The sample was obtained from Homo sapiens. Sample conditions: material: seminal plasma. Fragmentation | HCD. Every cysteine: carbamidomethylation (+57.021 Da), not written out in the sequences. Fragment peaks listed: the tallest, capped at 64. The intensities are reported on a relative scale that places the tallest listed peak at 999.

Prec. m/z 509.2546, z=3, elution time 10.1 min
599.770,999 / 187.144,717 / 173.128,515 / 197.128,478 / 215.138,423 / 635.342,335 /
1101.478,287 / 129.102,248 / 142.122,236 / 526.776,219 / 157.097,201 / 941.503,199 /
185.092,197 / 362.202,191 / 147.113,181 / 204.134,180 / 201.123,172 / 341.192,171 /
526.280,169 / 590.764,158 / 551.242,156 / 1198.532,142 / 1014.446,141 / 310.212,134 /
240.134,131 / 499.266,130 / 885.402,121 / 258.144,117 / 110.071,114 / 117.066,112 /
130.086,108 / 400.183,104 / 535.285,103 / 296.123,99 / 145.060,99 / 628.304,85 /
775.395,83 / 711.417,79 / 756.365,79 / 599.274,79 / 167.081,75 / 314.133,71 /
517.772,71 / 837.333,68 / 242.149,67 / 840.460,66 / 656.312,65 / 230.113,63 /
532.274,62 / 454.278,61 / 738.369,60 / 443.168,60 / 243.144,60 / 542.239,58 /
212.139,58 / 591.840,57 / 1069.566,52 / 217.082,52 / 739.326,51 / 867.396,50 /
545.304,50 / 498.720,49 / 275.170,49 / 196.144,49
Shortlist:
  ITIPSQ[+0.9840]EQEHSQK [0.99]
Mods: deamidation on Q6
Formula: C64H104N18O25
Calculated mass: 1524.7420 Da
Explained intensity: 61%
Cleavages seen: 11 of 12
From protein: Semenogelin-1 (SEMG1, P04279)
Organism: Homo sapiens
Observed mass: 1524.742 Da
Explained peaks: {"599.77": "y10^2", "187.14": "a2", "197.13": "b2-H2O", "215.14": "b2", "1101.48": "y9", "129.10": "y1-H2O", "157.10": "internal-PS-CO", "185.09": "internal-PS", "362.20": "y3", "147.11": "y1", "590.76": "y10-H2O^2", "551.24": "y9^2", "1198.53": "y10", "1014.45": "y8", "310.21": "b3-H2O", "499.27": "y4", "885.40": "y7", "258.14": "y2-NH3", "110.07": "imm(H)", "130.09": "y1-NH3", "400.18": "y10^3", "296.12": "internal-PSQ[+0.9840]-H2O", "628.30": "y5", "756.37": "y6", "167.08": "internal-PS-H2O", "314.13": "internal-PSQ[+0.9840]", "656.31": "y11^2", "542.24": "y9-H2O^2", "217.08": "internal-SQ[+0.9840]", "867.40": "y7-H2O", "498.72": "y8-H2O^2", "275.17": "y2"}
Another precursor seems to contribute: GSISIQTEEKIHGK, 3+, precursor 509.61. Ions: b2 145.06, y2 204.13, y3 341.19, y4 454.28, y6 711.42, y7 840.46, y8 941.50, y9 1069.57